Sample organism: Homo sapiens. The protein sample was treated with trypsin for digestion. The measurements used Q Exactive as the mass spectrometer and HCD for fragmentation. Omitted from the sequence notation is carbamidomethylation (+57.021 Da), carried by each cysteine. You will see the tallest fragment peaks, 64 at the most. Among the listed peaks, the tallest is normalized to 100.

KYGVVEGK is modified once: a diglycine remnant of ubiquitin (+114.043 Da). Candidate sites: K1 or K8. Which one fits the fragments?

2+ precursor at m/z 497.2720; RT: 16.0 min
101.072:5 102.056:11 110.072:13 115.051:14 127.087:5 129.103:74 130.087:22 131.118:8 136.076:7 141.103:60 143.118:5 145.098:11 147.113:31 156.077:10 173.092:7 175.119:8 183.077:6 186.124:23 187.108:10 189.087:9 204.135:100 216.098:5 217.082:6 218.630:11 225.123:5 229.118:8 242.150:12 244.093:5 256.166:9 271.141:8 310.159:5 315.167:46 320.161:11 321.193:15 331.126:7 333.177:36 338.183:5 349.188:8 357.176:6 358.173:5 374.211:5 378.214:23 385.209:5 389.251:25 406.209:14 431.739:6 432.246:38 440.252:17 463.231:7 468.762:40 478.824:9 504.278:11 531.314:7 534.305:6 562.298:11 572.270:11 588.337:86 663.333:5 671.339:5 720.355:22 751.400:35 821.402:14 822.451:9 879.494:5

Ion evidence (y2 at 204.135, y4 at 432.246 and y6 at 588.337) fits K1, not K8. Site = K1; peptide = K[+114.0429]YGVVEGK.

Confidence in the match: very high, 99%
Peak annotations: 204.135 -> y2, 588.337 -> y6, 129.103 -> y1-H2O, 315.167 -> y3-H2O, 432.246 -> y4, 333.177 -> y3, 751.400 -> y7, 147.113 -> y1, 378.214 -> a2, 186.124 -> y2-H2O, 130.087 -> y1-NH3, 406.209 -> b2, 562.298 -> b4, 320.161 -> YGV internal, 102.056 -> immonium E, 187.108 -> y2-NH3, 256.166 -> GVV internal, 229.118 -> VE internal, 136.076 -> immonium Y, 463.231 -> b3, 531.314 -> y5, 534.305 -> a4, 385.209 -> GVVE internal